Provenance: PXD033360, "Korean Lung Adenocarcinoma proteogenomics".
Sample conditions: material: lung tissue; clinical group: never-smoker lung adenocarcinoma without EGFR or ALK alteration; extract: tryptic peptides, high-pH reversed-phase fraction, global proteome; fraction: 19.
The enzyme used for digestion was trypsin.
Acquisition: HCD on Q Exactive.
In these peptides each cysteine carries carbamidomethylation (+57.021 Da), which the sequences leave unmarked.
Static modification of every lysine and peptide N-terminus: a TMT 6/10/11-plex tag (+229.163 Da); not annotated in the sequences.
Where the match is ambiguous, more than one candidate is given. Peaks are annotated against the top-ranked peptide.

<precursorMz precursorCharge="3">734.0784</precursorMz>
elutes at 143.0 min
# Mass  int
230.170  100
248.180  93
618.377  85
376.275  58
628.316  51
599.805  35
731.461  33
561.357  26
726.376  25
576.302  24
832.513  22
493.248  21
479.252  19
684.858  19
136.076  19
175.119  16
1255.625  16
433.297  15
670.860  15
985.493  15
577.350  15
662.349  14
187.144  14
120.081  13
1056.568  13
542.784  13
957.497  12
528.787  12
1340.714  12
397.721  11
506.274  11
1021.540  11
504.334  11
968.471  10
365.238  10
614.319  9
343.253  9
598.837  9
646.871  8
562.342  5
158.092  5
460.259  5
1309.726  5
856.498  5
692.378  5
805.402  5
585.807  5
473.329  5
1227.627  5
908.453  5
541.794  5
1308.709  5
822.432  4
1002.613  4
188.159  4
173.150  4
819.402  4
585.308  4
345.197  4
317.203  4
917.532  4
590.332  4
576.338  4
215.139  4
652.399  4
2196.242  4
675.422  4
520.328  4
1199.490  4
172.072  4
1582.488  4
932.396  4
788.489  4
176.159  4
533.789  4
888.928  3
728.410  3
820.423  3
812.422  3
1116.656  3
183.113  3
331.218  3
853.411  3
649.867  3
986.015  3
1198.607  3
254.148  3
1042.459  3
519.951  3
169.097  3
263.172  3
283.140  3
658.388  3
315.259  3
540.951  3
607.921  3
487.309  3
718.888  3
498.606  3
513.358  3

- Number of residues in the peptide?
  The peptide is 16 residues long.

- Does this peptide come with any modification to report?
  Negative.

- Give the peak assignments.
  - 376.28: y1+
- 504.33: y2+
- 561.36: y3+
- 618.38: y4+
- 731.46: y5+
- 832.51: y6+
- 1002.61: y8+
- 1116.66: y9+
- 345.20: b1+
- 822.43: b5+
- 985.49: b6+
- 493.25: b6++
- 542.78: b7++
- 1198.61: b8+
- 599.81: b8++
- 1255.63: b9+
- 628.32: b9++
- 684.86: b10++
- 487.31: y2-NH3+
- 805.40: b5-NH3+
- 968.47: b6-NH3+
- 726.38: b11-H2O++
- 317.20: a1+
- 957.50: a6+
- 1227.63: a9+
- 172.07: int NG
- 187.14: int LT-CO
- 215.14: int LT
- 120.08: imm. F
- 136.08: imm. Y
- 230.17: cleaved tag

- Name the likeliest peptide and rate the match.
  DRSSFYVNGLTLGGQK (99%)

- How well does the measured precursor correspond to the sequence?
  m/z calculated: 734.0757. Resulting error: +3.6 ppm.

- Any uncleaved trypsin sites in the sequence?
  The enzyme failed to cut after R2, giving a count of 1.

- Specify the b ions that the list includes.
  b1, b5, b6, b7, b8, b9 and b10.